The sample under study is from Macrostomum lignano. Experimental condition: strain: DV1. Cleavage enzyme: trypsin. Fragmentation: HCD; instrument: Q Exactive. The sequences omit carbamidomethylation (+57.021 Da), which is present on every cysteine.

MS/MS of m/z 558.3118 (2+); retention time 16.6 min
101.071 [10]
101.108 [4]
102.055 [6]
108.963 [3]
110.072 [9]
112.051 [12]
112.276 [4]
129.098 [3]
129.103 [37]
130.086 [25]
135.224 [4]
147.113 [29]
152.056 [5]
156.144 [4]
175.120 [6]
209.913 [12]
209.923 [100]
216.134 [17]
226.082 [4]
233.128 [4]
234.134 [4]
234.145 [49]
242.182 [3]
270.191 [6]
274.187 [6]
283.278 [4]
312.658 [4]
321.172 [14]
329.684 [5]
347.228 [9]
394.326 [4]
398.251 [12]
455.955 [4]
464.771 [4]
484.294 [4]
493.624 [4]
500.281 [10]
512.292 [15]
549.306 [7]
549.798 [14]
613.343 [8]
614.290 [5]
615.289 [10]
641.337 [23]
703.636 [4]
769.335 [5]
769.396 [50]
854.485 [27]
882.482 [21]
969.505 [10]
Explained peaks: y1 (147.113); y2 (234.145); y3 (347.228); b2 (270.191); b3 (398.251); b4 (512.292); b5 (641.337); b5^2+ (321.172); b6 (769.396); b7 (882.482); b8 (969.505); y1-H2O (129.103); y1-NH3 (130.086); y2-H2O (216.134); b5-NH3^2+ (312.658); a5 (613.343); a7 (854.485); prec-H2O^2+ (549.306); prec-NH3^2+ (549.798); Imm-Q (101.071); Imm-K (101.108); Imm-E (102.055)
Possible peptides:
#1 RLQNEQLSK, 99%
Intensity explained: 62%; Bonds covered: 7 of 8; Observed mass: 1114.609 Da